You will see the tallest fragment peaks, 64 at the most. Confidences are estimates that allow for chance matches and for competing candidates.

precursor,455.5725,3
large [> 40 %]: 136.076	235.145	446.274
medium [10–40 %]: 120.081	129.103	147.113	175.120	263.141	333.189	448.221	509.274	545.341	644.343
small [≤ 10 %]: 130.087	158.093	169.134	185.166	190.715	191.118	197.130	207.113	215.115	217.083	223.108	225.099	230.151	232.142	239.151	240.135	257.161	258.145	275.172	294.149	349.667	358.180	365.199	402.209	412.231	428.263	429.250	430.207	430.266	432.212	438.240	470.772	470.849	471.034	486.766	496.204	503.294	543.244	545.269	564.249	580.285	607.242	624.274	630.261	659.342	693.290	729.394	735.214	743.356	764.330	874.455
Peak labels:
129.103,y1-H2O
130.087,y1-NH3
136.076,imm. Y
147.113,y1
257.161,y2-H2O
258.145,y2-NH3
275.172,y2
438.240,y3
509.274,y4
580.285,b5
743.356,b6
Shortlist:
1. ISHQNYIAYQK (prob. 99%)
Molecular formula: C62H93N17O18
Theoretical neutral mass: 1363.6884 Da
Precursor mass error: +5.3 ppm
Share of listed intensity explained: 29%
Bonds covered: 6 of 10
Protein match: Ubiquitin carboxyl-terminal hydrolase 48 (USP48, Q86UV5)
Position in protein: 919-929
Species: Homo sapiens
Residues whose order the peaks leave open: I1-N5

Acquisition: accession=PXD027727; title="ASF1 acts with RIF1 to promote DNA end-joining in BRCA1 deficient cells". The specimen is from Homo sapiens. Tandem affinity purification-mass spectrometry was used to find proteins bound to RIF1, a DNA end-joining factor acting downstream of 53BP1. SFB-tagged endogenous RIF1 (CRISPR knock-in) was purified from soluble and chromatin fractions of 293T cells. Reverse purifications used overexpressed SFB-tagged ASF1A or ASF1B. The sample: strain: HEK293T; material: cells; genotype: SFB tag knock-in at endogenous RIF1 N-terminus; treatment: bait: SFB-RIF1; extract: chromatin fraction, tandem affinity purification. Protein cleavage by trypsin. Spectra from Q Exactive HF, fragmentation method HCD.